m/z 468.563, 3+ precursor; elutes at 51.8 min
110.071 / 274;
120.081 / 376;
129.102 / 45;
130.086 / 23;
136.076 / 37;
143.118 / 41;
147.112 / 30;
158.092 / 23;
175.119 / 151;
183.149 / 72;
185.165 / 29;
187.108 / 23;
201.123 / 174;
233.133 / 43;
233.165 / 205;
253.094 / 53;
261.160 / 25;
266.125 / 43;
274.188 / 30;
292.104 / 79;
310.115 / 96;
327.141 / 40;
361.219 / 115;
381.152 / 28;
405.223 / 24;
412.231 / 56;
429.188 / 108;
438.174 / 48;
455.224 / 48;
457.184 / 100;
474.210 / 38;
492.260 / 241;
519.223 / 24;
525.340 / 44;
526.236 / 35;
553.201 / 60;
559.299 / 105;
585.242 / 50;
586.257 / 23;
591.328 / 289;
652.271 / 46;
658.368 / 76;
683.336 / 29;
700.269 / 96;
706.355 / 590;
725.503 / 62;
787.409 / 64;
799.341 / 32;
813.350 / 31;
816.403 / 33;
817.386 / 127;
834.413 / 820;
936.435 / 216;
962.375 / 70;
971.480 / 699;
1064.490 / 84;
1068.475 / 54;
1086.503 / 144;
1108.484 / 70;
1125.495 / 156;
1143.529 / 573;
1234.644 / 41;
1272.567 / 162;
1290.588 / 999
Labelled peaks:
110.071 → immonium H
120.081 → immonium F
158.092 → y1-NH3
175.119 → y1
187.108 → int. SV
233.165 → a2
253.094 → int. DH
261.160 → b2
266.125 → int. HQ
274.188 → y2
310.115 → int. GDH
361.219 → y3
381.152 → int. DHQ
438.174 → int. GDHQ
457.184 → int. FGDH
492.260 → y4
591.328 → y5
706.355 → y6
813.350 → b7
816.403 → y7-H2O
817.386 → y7-NH3
834.413 → y7
971.480 → y8
1086.503 → y9
1143.529 → y10
1290.588 → y11
Peptide call: IFGDHQDVMSVR
Conf.: 99%
PTMs: none; Formula: C60H94N18O19S; Calculated monoisotopic mass: 1402.6663 Da; Share of listed intensity explained: 71%; Cleavages seen: 11 of 11; Neutral mass: 1402.667 Da; Order not fixed by the main ion series: none

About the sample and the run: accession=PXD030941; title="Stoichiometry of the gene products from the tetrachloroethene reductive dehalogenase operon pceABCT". Digestion protease: trypsin. Acquired on Orbitrap Exploris 480.